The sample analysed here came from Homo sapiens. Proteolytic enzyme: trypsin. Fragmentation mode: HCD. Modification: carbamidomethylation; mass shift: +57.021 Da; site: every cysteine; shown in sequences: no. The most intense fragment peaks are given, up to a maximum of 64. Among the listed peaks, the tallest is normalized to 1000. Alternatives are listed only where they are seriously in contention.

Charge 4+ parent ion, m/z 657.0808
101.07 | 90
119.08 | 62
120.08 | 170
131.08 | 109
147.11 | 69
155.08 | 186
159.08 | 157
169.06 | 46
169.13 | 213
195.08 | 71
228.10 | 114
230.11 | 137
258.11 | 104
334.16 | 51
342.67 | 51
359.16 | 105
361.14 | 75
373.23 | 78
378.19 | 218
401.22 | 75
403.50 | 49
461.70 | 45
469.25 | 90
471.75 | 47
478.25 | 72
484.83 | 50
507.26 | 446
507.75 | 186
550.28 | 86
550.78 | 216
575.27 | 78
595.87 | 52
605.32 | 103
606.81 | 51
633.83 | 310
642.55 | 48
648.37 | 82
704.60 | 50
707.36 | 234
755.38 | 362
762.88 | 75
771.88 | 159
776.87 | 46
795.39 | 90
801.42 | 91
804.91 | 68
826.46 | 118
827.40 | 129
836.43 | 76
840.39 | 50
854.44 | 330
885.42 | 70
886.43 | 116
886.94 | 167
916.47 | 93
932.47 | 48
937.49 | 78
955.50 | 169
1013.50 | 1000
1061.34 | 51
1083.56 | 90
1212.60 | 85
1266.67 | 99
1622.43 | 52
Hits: {"(ac)-ANSVRNAVTQEFGPVPDTARYYK": "99%"}
Chemical formula: C116H177N33O37
Calculated mass: 2624.2983 Da
Bonds covered: 13 of 22
Protein match: Aconitate hydratase, mitochondrial (ACO2, Q99798)
Location: 629-651
Observed mass: 2624.294 Da
Order not fixed by the main ion series: A1-N2, S3-N6, P14-V15, T18-Y22
Peak labels: 101.07 (imm. Q), 120.08 (imm. F), 147.11 (y1), 155.08 (int. GP), 228.10 (b2), 230.11 (int. TQ), 258.11 (int. QE), 334.16 (b6-NH3++), 342.67 (b6++), 359.16 (int. TQE), 378.19 (b7++), 401.22 (y6++), 469.25 (b9-H2O++), 478.25 (b9++), 507.26 (y8++), 605.32 (y10++), 606.81 (b11++), 633.83 (y11++), 707.36 (y12++), 755.38 (b7), 762.88 (y13-H2O++), 771.88 (y13++), 801.42 (y6), 826.46 (a8), 827.40 (y14-NH3++), 836.43 (b8-H2O), 854.44 (b8), 886.43 (y15++), 886.94 (y15++ iso1), 916.47 (y7), 937.49 (b9-H2O), 955.50 (b9), 1013.50 (y8), 1083.56 (b10), 1212.60 (b11), 1266.67 (y11)